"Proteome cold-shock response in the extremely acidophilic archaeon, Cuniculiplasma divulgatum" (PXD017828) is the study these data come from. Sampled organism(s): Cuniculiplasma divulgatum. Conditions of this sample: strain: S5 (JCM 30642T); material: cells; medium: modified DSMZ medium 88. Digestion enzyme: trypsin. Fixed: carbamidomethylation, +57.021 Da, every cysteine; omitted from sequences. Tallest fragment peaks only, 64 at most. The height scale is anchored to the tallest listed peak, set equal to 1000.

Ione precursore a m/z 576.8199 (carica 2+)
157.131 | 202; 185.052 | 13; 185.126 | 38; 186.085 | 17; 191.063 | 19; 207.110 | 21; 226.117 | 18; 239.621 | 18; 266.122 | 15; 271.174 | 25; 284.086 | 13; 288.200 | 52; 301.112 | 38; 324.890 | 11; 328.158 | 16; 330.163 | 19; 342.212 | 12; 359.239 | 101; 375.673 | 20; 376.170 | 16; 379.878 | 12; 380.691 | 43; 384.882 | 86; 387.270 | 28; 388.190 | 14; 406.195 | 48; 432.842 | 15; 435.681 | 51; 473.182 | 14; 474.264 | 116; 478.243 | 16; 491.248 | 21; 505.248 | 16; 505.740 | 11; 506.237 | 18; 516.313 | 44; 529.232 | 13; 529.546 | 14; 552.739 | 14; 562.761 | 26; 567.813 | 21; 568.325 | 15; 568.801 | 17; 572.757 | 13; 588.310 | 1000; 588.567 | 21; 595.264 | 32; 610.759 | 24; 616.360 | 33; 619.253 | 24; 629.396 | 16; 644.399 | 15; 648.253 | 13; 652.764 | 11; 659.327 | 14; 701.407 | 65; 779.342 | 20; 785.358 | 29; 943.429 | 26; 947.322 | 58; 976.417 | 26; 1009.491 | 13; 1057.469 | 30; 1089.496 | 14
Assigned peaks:
mz,ion
387.270,y(3)
506.237,b(4)-H2O
516.313,y(4)
567.813,precursor-H2O++
629.396,y(5)
Candidate sequences:
- EKEHIELVR (90%)
Modified residues: none
Intensity explained: 4%
Backbone bonds with an ion: 3 of 8
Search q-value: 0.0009
Measured neutral mass: 1151.625 Da
Order taken from the database: E1-H4, L7-R9